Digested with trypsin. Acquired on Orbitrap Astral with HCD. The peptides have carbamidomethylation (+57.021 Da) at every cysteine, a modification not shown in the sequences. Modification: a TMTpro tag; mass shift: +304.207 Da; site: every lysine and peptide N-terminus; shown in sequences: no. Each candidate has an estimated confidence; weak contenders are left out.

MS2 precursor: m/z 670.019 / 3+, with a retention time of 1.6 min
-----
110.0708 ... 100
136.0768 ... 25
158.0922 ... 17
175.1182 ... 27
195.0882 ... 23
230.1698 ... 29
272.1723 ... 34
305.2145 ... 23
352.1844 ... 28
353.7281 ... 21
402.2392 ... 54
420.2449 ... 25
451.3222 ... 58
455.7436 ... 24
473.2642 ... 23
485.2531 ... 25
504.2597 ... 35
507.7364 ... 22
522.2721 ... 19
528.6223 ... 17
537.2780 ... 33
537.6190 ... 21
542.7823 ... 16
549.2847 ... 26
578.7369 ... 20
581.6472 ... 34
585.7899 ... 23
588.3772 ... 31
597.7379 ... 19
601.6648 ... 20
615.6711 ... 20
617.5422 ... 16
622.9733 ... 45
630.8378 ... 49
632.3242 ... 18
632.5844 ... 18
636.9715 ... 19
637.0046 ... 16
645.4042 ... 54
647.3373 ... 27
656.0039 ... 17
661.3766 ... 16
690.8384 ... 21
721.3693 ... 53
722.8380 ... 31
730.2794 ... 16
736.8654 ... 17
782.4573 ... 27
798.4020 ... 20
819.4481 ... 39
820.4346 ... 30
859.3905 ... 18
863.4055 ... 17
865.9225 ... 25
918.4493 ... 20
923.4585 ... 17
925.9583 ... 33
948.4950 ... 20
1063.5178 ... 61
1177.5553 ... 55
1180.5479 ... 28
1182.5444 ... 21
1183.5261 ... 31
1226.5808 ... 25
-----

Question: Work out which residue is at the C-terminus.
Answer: Lysine, i.e. K.

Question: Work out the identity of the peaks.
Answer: 451.3222: y_1 +K, 588.3772: y_2 +H, 645.4042: y_3 +G, 782.4573: y_4 +H, 473.2642: y_5++ +Y, 420.2449: b_1 +D, 549.2847: b_2 +E, 721.3693: b_4 +TA, 820.4346: b_5 +V, 948.4950: b_6 +Q, 1063.5178: b_7 +D, 1226.5808: b_8 +Y, 522.2721: y_6-NH3++, 632.3242: b_3-H2O, 110.0708: immonium H, 136.0768: immonium Y, 305.2145: tag ion

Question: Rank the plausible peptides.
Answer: DETAVQDYHGHK
Assignment confidence: very high, 99%
Close rivals: n/a

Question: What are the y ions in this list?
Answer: y1, y2, y3, y4 and y5.

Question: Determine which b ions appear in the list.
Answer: b1, b2, b4, b5, b6, b7 and b8.

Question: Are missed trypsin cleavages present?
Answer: The peptide contains none.

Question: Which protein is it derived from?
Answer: Prolyl endopeptidase (PREP, P48147), residues 12 to 23.